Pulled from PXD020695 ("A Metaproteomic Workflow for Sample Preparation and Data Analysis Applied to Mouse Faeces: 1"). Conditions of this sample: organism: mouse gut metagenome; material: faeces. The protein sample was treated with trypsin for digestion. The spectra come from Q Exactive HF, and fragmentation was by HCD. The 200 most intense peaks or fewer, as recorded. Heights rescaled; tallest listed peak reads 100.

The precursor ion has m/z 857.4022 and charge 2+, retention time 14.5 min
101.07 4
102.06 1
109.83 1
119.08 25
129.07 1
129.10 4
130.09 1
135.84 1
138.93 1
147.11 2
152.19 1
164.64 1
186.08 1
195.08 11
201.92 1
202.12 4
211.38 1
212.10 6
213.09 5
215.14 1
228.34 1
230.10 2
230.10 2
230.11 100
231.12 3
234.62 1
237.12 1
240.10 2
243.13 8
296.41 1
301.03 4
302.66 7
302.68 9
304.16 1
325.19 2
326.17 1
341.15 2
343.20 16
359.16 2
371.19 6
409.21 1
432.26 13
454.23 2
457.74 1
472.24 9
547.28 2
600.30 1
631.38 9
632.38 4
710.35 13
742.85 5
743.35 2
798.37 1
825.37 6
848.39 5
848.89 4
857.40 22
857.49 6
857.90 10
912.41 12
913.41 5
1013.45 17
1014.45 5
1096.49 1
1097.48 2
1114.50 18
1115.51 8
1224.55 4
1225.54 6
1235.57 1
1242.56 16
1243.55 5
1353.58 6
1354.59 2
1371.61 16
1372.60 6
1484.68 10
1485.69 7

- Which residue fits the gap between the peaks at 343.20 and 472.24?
  Spacing 129.04 -> glutamate (E), residue mass 129.04.

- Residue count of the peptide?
  It contains 14 residues.

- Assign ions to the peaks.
  y1 = 147.11 | y3 = 432.26 | y4 = 547.28 | y5 = 710.35 | y6 = 825.37 | y7 = 912.41 | y8 = 1013.45 | y9 = 1114.50 | y10 = 1242.56 | y11 = 1371.61 | y12 = 1484.68 | y12(2+) = 742.85 | b2 = 230.11 | b3 = 343.20 | b4 = 472.24 | b5 = 600.30 | y1-H2O = 129.10 | y1-NH3 = 130.09 | y9-H2O = 1096.49 | y9-NH3 = 1097.48 | y10-H2O = 1224.55 | y10-NH3 = 1225.54 | y11-H2O = 1353.58 | y13-NH3(2+) = 798.37 | b2-H2O = 212.10 | b2-NH3 = 213.09 | b3-H2O = 325.19 | b3-NH3 = 326.17 | b4-H2O = 454.23 | a2 = 202.12 | precursor-H2O(2+) = 848.39 | precursor(2+) = 857.40 | internal-IE-CO = 215.14 | internal-IE = 243.13 | internal-EQT-H2O = 341.15 | internal-EQT = 359.16 | internal-QIE = 371.19 | imm. Q = 101.07 | imm. E = 102.06 | b2 iso1 = 231.12 | y12(2+) iso1 = 743.35 | precursor-H2O(2+) iso1 = 848.89 | precursor(2+) iso1 = 857.90 | y7 iso1 = 913.41 | y8 iso1 = 1014.45 | y9 iso1 = 1115.51 | y10 iso1 = 1243.55 | y11-H2O iso1 = 1354.59 | y12 iso1 = 1485.69

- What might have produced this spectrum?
  1. TQIEQTTSDYDREK [0.99]